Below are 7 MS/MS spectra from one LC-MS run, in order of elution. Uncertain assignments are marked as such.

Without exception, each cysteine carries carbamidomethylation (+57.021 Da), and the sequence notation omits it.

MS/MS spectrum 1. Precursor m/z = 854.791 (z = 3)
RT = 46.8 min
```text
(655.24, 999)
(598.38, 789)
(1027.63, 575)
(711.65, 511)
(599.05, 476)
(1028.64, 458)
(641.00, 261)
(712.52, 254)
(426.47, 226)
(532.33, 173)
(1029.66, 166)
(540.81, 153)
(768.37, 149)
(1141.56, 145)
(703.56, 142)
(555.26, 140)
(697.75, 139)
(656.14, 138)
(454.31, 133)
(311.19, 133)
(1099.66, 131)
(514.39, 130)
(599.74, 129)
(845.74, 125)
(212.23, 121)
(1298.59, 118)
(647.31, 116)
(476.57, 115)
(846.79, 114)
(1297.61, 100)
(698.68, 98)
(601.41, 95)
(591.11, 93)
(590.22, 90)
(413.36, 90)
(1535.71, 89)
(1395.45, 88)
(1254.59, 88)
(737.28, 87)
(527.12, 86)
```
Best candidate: RENISHNTQDILIPN[+0.9840]VLLSQEK
Probability correct: 15%
Runners-up: RENISHNTQDILIPNVLLSQ[+0.9840]EK, 15%; RENISHNTQ[+0.9840]DILIPNVLLSQEK, 15%; RENISHN[+0.9840]TQDILIPNVLLSQEK, 10%
Peak annotations, assuming the first: 426.47 is b(7)^2; 540.81 is b(9)^2; 598.38 is b(10)^2; 655.24 is y(17)^3 or b(11)^2; 711.65 is b(12)^2; 737.28 is b(6); 768.37 is b(13)^2; 1027.63 is b(18)-H2O^2; 1141.56 is y(10); 1254.59 is y(11)

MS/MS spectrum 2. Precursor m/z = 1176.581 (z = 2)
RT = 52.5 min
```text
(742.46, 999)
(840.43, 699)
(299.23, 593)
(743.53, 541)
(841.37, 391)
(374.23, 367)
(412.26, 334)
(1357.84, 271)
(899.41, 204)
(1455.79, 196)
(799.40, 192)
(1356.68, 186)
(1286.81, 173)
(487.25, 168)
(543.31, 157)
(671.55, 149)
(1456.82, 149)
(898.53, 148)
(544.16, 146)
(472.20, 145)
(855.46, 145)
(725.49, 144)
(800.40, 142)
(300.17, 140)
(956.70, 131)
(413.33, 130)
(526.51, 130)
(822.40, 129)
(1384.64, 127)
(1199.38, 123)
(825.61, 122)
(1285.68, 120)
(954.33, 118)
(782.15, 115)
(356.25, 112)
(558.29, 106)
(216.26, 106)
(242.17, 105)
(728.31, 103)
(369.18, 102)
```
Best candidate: AVQLMQQVASNGATLPSALSAS[+79.9663]K
Probability correct: 75%
Runners-up: AVQLMQQVASNGATLPSALS[+79.9663]ASK, 20%
Peak annotations, assuming the first: 216.26 is y(2)-H3PO4; 299.23 is b(3); 374.23 is y(4)-H3PO4; 412.26 is b(4); 413.33 is b(4) M+1; 472.20 is y(4); 487.25 is y(5)-H3PO4; 543.31 is b(5); 558.29 is y(6)-H3PO4; 671.55 is b(6); 742.46 is y(8)-H3PO4; 743.53 is y(8)-H3PO4 M+1; 799.40 is b(7); 822.40 is y(8)-H2O; 840.43 is y(8); 841.37 is y(8) M+1; 855.46 is y(9)-H3PO4; 898.53 is b(8); 956.70 is y(10)-H3PO4; 1285.68 is y(14)-H3PO4; 1356.68 is y(15)-H3PO4; 1455.79 is y(16)-H3PO4; 1456.82 is y(16)-H3PO4 M+1

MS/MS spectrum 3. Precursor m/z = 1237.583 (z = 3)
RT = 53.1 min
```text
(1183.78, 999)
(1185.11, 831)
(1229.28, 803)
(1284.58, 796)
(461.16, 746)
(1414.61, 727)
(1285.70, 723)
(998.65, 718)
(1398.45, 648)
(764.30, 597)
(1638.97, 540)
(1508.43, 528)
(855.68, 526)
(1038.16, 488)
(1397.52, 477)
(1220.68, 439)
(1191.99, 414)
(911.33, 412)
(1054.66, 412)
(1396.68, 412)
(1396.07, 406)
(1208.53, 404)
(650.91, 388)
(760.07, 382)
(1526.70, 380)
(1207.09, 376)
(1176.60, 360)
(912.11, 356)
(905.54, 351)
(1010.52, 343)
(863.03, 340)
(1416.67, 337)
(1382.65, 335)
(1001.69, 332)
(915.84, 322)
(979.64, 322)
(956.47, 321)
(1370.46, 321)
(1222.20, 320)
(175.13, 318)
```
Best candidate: STSTPNVHMVSTTAPMDSNLIQLTGQSFSTDAAGSR isolated at M+1
Probability correct: 80%
Runners-up: STSTPNVHMVSTTAPMDSNLIQ[+0.9840]LTGQSFSTDAAGSR, 10%
Peak annotations, assuming the first: 175.13 is y(1); 461.16 is y(5); 764.30 is y(8); 911.33 is y(9); 998.65 is y(10); 1054.66 is b(10); 1183.78 is y(12) or y(23)^2; 1208.53 is y(35)^3; 1284.58 is y(13); 1285.70 is y(13) M+1; 1396.68 is b(14)-H2O; 1397.52 is y(14); 1414.61 is b(14); 1638.97 is y(16)

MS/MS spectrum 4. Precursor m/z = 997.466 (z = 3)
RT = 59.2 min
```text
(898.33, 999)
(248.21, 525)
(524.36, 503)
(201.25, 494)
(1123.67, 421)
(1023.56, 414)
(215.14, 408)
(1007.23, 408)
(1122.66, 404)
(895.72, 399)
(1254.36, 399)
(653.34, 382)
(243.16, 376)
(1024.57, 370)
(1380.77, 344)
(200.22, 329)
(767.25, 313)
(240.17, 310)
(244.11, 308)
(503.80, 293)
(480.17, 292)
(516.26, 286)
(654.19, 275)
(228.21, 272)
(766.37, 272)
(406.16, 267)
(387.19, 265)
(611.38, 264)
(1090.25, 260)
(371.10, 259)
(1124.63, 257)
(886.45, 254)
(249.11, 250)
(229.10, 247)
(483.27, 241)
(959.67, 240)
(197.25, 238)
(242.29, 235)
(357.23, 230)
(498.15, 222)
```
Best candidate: ELEGSLQQ[+0.9840]MYSTNEEQVQEIEYLTK
Probability correct: 20%
Runners-up: ELEGSLQQMYSTNEEQVQEIEYLTK isolated at M+1, 20%; ELEGSLQ[+0.9840]QMYSTNEEQVQEIEYLTK, 15%; ELEGSLQQMYSTNEEQVQ[+0.9840]EIEYLTK, 15%
Peak annotations, assuming the first: 215.14 is a(2); 243.16 is b(2); 248.21 is y(2); 498.15 is b(5)-H2O; 516.26 is b(5); 524.36 is y(4); 611.38 is b(6)-H2O; 653.34 is y(5); 766.37 is y(6); 886.45 is b(8); 1023.56 is y(8); 1122.66 is y(9)

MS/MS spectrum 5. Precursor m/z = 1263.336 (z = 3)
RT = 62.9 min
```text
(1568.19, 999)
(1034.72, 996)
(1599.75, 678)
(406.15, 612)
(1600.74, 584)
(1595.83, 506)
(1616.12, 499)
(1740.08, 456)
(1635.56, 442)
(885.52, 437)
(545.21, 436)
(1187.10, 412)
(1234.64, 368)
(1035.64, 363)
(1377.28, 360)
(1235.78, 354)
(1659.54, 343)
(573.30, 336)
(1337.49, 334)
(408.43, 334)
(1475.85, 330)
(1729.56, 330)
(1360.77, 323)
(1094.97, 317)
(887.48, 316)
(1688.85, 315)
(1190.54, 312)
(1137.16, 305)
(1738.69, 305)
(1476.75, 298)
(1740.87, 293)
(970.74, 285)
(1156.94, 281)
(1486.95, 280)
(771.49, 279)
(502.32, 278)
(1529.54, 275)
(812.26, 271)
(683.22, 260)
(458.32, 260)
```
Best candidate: NSFGLAPAAPLQ[+0.9840]VHAPLSPNQTVEISLPLSTVGSVM[+15.9949]K
Probability correct: 25%
Runners-up: NSFGLAPAAPLQVHAPLSPNQTVEISLPLSTVGSVM[+15.9949]K isolated at M+1, 15%; N[+0.9840]SFGLAPAAPLQVHAPLSPNQTVEISLPLSTVGSVM[+15.9949]K, 5%
Peak annotations, assuming the first: 406.15 is b(4); 502.32 is b(5)-NH3; 573.30 is b(6)-NH3; 812.26 is b(9)-NH3; 1034.72 is y(10); 1035.64 is y(10) M+1; 1156.94 is b(23)^2 or y(22)^2; 1234.64 is y(12); 1235.78 is y(12) M+1; 1475.85 is b(15); 1599.75 is y(31)^2; 1635.56 is y(32)^2

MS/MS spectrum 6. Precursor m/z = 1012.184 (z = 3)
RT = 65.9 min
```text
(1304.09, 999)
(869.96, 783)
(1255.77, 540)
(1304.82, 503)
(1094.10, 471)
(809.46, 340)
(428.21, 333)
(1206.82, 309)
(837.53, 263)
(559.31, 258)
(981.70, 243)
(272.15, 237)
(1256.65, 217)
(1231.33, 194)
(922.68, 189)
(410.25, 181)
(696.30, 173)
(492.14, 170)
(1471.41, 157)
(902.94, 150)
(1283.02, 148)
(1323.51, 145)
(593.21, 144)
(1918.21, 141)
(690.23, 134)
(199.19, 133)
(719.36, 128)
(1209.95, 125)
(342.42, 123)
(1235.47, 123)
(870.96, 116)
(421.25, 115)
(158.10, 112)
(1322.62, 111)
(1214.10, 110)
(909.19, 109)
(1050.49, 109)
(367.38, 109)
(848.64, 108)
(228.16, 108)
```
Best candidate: TPTQPPPEPGDLPTIEEALQ[+0.9840]IIHSAEPR
Probability correct: 70%
Peak annotations: 158.10 is y(1)-NH3; 199.19 is b(2); 272.15 is y(2); 410.25 is b(4)-H2O; 428.21 is b(4); 559.31 is y(5); 696.30 is y(6); 719.36 is b(7); 809.46 is y(7); 837.53 is y(23)^3; 869.96 is y(24)^3; 902.94 is y(16)^2; 922.68 is y(8); 1094.10 is y(20)^2; 1206.82 is y(22)^2; 1255.77 is y(23)^2; 1304.09 is y(24)^2; 1918.21 is y(17)

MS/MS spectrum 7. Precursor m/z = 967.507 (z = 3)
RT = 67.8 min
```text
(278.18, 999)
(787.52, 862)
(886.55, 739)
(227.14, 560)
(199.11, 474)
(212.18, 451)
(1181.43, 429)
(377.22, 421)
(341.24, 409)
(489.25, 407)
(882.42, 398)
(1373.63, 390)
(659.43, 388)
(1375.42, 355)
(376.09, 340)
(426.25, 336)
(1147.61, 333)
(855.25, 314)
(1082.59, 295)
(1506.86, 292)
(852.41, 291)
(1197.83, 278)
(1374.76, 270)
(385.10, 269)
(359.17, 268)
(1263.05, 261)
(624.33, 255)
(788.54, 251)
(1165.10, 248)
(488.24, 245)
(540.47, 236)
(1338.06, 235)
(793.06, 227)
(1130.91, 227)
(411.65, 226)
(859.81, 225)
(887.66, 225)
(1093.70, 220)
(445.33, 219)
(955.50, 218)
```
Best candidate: LLGFGSALLDNVDPNPENFVGAGIIQTK isolated at M+1
Probability correct: 50%
Runners-up: LLGFGSALLDN[+0.9840]VDPNPENFVGAGIIQTK, 25%; LLGFGSALLDNVDPN[+0.9840]PENFVGAGIIQTK, 10%
Peak annotations, assuming the first: 199.11 is a(2); 227.14 is b(2); 359.17 is y(3)-NH3; 376.09 is y(3); 488.24 is b(5); 489.25 is y(4); 659.43 is y(6); 787.52 is y(8); 788.54 is y(8) M+1; 793.06 is y(15)^2; 886.55 is y(9); 887.66 is y(9) M+1; 1147.61 is y(11); 1263.05 is b(25)^2; 1373.63 is y(13); 1374.76 is y(13) M+1

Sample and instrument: The study covers Homo sapiens and Human coronavirus OC43. The sample: strain: HEK293; material: cells. Proteins were cut into peptides with trypsin. Mass spectrometer: Orbitrap Fusion Lumos. Fragmentation method: HCD. Fragment masses are of low resolution, good to about 0.5 m/z.